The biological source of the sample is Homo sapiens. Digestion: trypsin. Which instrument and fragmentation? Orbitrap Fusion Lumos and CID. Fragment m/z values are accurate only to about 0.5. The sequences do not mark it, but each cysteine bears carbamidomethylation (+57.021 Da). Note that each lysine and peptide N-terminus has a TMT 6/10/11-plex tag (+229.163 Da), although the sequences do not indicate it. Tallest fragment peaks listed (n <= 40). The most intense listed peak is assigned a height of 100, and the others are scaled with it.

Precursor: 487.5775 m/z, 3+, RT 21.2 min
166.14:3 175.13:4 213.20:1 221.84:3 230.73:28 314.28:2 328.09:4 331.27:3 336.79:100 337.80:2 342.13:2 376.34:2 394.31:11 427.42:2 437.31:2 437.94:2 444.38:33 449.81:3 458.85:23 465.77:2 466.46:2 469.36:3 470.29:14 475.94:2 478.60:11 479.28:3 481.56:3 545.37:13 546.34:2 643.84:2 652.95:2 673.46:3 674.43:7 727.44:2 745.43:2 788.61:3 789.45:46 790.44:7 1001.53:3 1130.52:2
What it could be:
1) TVDEDPDERR [99%]
Calculated monoisotopic mass: 1459.7106 Da; Error: +0.1 ppm; Matched intensity: 69%; Order not fixed by the main ion series: T1-D3, P6-D7, E8-R9
Fragment annotation: 336.79 is y5++, 789.45 is b5, 230.73 is y3++, 458.85 is y7++, 545.37 is b3, 394.31 is y6++, 790.44 is b5 M+1, 674.43 is b4, 175.13 is y1, 449.81 is y7-H2O++, 1001.53 is b7, 643.84 is b9++, 546.34 is b3 M+1